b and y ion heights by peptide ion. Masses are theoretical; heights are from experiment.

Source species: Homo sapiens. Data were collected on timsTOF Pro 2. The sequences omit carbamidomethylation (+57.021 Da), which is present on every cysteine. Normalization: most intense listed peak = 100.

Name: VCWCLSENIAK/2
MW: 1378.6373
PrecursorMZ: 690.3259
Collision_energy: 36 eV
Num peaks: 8
445.277 19 y4
446.186 18 b3
661.352 9 y6
719.300 66 b5
774.436 43 y7
934.466 100 y8
1120.546 10 y9
1280.576 11 y10

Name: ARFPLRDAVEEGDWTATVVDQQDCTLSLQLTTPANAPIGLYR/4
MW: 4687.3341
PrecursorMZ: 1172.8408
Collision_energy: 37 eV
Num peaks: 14
338.182 64 y2
359.716 66 y6++
536.301 93 y10++
578.317 100 b10++
586.825 86 y11++
693.891 90 y13++
718.425 86 y6
757.920 38 y14++
789.462 86 y7
1057.537 21 b19++
1071.595 95 y10
1172.642 72 y11
1273.690 19 y12
1514.833 34 y14

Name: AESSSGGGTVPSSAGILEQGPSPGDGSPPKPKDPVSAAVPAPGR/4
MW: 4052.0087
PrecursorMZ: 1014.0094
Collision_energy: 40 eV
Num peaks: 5
375.151 60 b4
462.183 100 b5
825.458 67 y9
1049.058 52 y22++
1586.901 24 y16

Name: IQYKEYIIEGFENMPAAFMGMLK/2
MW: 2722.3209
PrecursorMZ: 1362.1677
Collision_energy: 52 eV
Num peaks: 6
533.308 93 b4
579.299 67 y5
938.498 100 b7
1051.582 24 b8
1180.625 36 b9
1339.621 18 y12

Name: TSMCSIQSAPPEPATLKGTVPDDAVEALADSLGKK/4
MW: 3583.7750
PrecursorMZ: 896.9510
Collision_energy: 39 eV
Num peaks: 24
332.229 23 y3
445.313 49 y4
480.158 76 b4
516.290 48 y10++
565.824 71 y11++
567.190 25 b5
647.372 30 y6
718.409 36 y7
764.896 24 y15++
808.333 52 b7
831.493 24 y8
895.365 14 b8
900.437 71 b17++
902.531 91 y9
957.513 100 y19++
979.471 26 b19++
1029.006 68 b20++
1031.573 30 y10
1130.642 53 y11
1201.679 28 y12
1228.078 11 b24++
1261.671 61 y25++
1310.197 13 y26++
1528.785 59 y15

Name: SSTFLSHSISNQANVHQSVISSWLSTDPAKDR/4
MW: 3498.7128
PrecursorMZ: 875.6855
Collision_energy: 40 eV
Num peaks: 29
293.669 29 y5++
445.222 12 y8++
586.331 94 y5
594.804 72 y10++
638.320 31 y11++
645.310 29 b12++
680.828 94 b13++
681.836 39 y12++
737.850 28 b14++
787.912 24 y14++
802.405 27 y7
855.913 29 b16++
889.437 54 y8
895.458 13 y16++
919.943 14 b17++
960.479 12 b9
963.459 82 b18++
963.987 31 y17++
1002.521 100 y9
1012.993 24 b19++
1013.521 53 y18++
1069.535 24 b20++
1070.543 40 y19++
1106.061 93 y20++
1113.051 54 b21++
1156.567 66 b22++
1188.601 59 y10
1249.607 31 b23++
1457.702 31 b27++

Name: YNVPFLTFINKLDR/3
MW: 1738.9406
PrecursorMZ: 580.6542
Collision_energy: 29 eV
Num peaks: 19
278.114 24 b2
290.146 67 y2
323.188 66 y5++
377.182 43 b3
453.264 22 y7++
503.788 58 y8++
531.325 26 y4
560.330 63 y9++
633.864 22 y10++
645.368 100 y5
682.390 57 y11++
731.924 31 y12++
758.452 57 y6
788.946 36 y13++
905.520 76 y7
1006.568 30 y8
1119.652 58 y9
1266.720 11 y10
1363.773 88 y11